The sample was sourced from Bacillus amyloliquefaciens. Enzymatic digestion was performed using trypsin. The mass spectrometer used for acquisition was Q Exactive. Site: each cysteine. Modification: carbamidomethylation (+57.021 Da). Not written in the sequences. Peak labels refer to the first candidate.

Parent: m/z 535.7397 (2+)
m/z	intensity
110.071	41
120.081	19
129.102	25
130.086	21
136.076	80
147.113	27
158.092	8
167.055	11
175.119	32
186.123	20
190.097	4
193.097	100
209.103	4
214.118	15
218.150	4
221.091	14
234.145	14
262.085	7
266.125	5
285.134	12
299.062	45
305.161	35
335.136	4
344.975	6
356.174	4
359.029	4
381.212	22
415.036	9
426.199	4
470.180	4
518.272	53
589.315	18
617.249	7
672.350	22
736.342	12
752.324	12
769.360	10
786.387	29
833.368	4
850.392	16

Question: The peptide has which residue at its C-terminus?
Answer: Lysine (K).

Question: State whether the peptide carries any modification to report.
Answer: Yes, the peptide has oxidation on M4.

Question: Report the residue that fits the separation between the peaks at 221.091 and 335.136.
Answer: With a residue mass of 114.043, asparagine (N) matches the gap of 114.045.

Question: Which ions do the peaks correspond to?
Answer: y1 +K (147.113); y2 +S (234.145); y3 +F (381.212); y4 +H (518.272); y5 +A (589.315); y6 +M(ox) (736.342); y7 +N (850.392); b2 +GY (221.091); b3 +N (335.136); y1-H2O (129.102); y1-NH3 (130.086); y6-CH4SO (672.350); y7-CH4SO (786.387); y7-NH3 (833.368); a2 (193.097); internal-AH (209.103); internal-NM(ox) (262.085); internal-HF (285.134); internal-AHF (356.174); internal-NM(ox)AH (470.180); imm. H (110.071); imm. F (120.081); imm. Y (136.076)

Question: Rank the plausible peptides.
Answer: GYNM(ox)AHFSK
Confidence in the match: 0.99
Competing matches: none found

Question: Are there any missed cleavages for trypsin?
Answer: Zero missed sites.